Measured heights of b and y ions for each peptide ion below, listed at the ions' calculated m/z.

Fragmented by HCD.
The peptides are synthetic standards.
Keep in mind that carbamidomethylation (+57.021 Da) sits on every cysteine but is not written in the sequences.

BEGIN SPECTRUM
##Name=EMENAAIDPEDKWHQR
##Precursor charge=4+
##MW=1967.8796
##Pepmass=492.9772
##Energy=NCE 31
175.119:4% "y1"
261.090:1% "b2"
303.178:5% "y2"
365.849:23% "y8+++"
377.709:3% "y5++"
404.191:3% "y9+++"
435.222:6% "y6++"
440.236:9% "y3"
441.886:1% "y10+++"
499.744:4% "y7++"
504.176:3% "b4"
548.270:100% "y8++"
575.213:9% "b5"
605.784:26% "y9++"
626.316:26% "y4"
646.250:5% "b6"
662.326:14% "y10++"
697.844:8% "y11++"
733.363:1% "y12++"
754.411:6% "y5"
869.438:7% "y6"
998.480:4% "y7"
1095.533:3% "y8"
END SPECTRUM

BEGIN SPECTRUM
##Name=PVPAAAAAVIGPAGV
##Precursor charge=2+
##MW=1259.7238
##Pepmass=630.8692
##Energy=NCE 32
118.086:6% "y1"
175.108:16% "y2"
197.128:23% "b2"
246.145:6% "y3"
294.181:3% "b3"
343.198:81% "y4"
365.218:10% "b4"
400.219:100% "y5"
436.255:14% "b5"
507.293:20% "b6"
513.303:33% "y6"
578.330:28% "b7"
612.372:9% "y7"
649.367:72% "b8"
683.409:2% "y8"
748.435:49% "b9"
861.519:11% "b10"
918.541:24% "b11"
END SPECTRUM

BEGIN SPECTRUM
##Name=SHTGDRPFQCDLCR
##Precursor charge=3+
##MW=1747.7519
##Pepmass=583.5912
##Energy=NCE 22
175.119:1% "y1"
225.098:46% "b2"
326.146:8% "b3"
448.234:4% "y3"
513.741:1% "b9++"
563.261:2% "y4"
626.290:3% "y9++"
651.270:4% "b11++"
683.803:2% "y10++"
707.812:1% "b12++"
712.314:30% "y11++"
723.291:1% "y5"
762.838:100% "y12++"
787.827:1% "b13++"
831.367:1% "y13++"
END SPECTRUM

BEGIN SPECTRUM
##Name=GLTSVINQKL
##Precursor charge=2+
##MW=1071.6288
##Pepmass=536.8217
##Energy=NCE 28
132.102:19% "y1"
171.113:47% "b2"
260.197:25% "y2"
272.160:27% "b3"
357.729:4% "y6++"
359.193:5% "b4"
388.255:9% "y3"
401.245:4% "y7++"
451.769:17% "y8++"
458.261:10% "b5"
502.298:55% "y4"
615.382:100% "y5"
714.451:51% "y6"
801.483:78% "y7"
902.531:71% "y8"
941.541:3% "b9"
END SPECTRUM

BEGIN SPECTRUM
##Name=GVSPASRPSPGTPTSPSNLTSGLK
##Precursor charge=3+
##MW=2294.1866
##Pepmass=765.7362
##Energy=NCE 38
147.113:89% "y1"
157.097:85% "b2"
159.113:17% "y3++"
244.129:36% "b3"
260.197:22% "y2"
317.218:37% "y3"
404.250:81% "y4"
412.219:47% "b5"
458.759:27% "y9++"
505.298:60% "y5"
596.309:27% "b13++"
601.325:13% "y12++"
618.382:20% "y6"
732.425:15% "y7"
819.457:30% "y8"
916.510:100% "y9"
936.490:16% "b10"
1003.542:42% "y10"
1018.506:14% "b22++"
1094.559:25% "b12"
1104.589:23% "y11"
END SPECTRUM

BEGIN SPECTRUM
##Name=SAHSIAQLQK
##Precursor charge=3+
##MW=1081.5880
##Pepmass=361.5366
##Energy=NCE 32
147.113:82% "y1"
159.076:15% "b2"
275.171:39% "y2"
296.135:86% "b3"
383.167:100% "b4"
388.255:60% "y3"
496.251:30% "b5"
516.314:17% "y4"
567.289:38% "b6"
587.351:18% "y5"
695.347:12% "b7"
END SPECTRUM

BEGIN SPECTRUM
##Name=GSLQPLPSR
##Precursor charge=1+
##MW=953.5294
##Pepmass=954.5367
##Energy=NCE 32
175.119:98% "y1"
359.204:97% "y3"
386.203:86% "b4"
569.341:93% "y5"
596.340:100% "b6"
END SPECTRUM

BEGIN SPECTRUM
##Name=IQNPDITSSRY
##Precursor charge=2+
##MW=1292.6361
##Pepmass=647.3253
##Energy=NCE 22
182.081:1% "y1"
242.150:100% "b2"
338.182:2% "y2"
356.193:55% "b3"
421.206:1% "y7++"
425.214:3% "y3"
453.246:1% "b4"
469.733:8% "y8++"
512.246:8% "y4"
526.754:39% "y9++"
556.788:6% "b10++"
568.273:3% "b5"
590.783:20% "y10++"
613.294:24% "y5"
681.357:7% "b6"
726.378:7% "y6"
782.404:2% "b7"
841.405:5% "y7"
869.436:1% "b8"
938.458:93% "y8"
1052.501:100% "y9"
1180.559:2% "y10"
END SPECTRUM

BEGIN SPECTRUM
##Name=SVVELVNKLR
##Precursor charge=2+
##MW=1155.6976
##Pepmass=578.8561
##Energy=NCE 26
175.119:11% "y1"
187.108:41% "b2"
286.176:21% "b3"
288.203:6% "y2"
371.750:6% "y6++"
415.219:21% "b4"
416.298:4% "y3"
436.272:17% "y7++"
485.806:100% "y8++"
528.303:10% "b5"
530.341:25% "y4"
535.340:7% "y9++"
627.371:4% "b6"
629.409:39% "y5"
742.493:32% "y6"
871.536:46% "y7"
970.604:38% "y8"
982.593:5% "b9"
END SPECTRUM

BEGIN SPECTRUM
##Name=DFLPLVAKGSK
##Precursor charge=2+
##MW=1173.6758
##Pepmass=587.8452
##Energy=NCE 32
147.113:1% "y1"
234.145:1% "y2"
263.103:65% "b2"
291.166:4% "y3"
351.729:1% "y7++"
376.187:5% "b3"
400.255:43% "y8++"
419.261:6% "y4"
456.797:10% "y9++"
473.239:1% "b4"
490.298:11% "y5"
530.332:1% "y10++"
586.324:1% "b5"
589.367:15% "y6"
685.392:1% "b6"
702.451:10% "y7"
799.504:100% "y8"
912.588:6% "y9"
END SPECTRUM